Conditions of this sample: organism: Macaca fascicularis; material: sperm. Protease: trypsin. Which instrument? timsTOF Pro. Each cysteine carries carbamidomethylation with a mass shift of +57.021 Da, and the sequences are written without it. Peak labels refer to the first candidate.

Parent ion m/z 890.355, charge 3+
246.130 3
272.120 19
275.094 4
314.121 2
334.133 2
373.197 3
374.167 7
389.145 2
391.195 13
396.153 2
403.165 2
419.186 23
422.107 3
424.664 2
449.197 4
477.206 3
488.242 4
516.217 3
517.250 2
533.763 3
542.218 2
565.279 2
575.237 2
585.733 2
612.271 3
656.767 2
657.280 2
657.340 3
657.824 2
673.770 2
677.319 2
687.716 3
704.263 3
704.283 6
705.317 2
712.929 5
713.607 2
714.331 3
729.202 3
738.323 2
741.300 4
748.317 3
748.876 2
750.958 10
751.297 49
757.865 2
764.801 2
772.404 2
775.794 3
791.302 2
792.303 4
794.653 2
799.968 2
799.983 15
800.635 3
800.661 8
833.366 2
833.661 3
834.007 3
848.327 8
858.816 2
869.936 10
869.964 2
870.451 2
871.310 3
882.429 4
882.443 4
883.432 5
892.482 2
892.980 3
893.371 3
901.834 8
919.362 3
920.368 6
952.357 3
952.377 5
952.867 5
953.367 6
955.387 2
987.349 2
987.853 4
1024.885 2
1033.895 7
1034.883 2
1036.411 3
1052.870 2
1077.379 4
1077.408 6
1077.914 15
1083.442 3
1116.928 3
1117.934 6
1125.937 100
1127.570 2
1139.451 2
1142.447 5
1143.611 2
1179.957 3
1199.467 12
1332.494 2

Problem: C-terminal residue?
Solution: Residue: lysine (K).

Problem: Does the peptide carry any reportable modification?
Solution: No, nothing to report.

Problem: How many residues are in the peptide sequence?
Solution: 23 residues long.

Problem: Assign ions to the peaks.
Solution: 704.283 -> y5; 791.302 -> y6; 396.153 -> y6^2+; 848.327 -> y7; 424.664 -> y7^2+; 919.362 -> y8; 1139.451 -> y10; 901.834 -> y15^2+; 952.377 -> y16^2+; 1033.895 -> y17^2+; 1077.408 -> y18^2+; 1125.937 -> y19^2+; 1199.467 -> y20^2+; 799.983 -> y20^3+; 272.120 -> b3; 419.186 -> b4; 1024.885 -> y17-H2O^2+; 1116.928 -> y19-H2O^2+; 748.317 -> b7-H2O; 391.195 -> a4; 422.107 -> internal CTC; 449.197 -> internal PSYT; 1077.914 -> y18^2+ isotope

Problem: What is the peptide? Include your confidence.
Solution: GDVFPSYTCTCLEGYAGSHCEMK, probability 0.99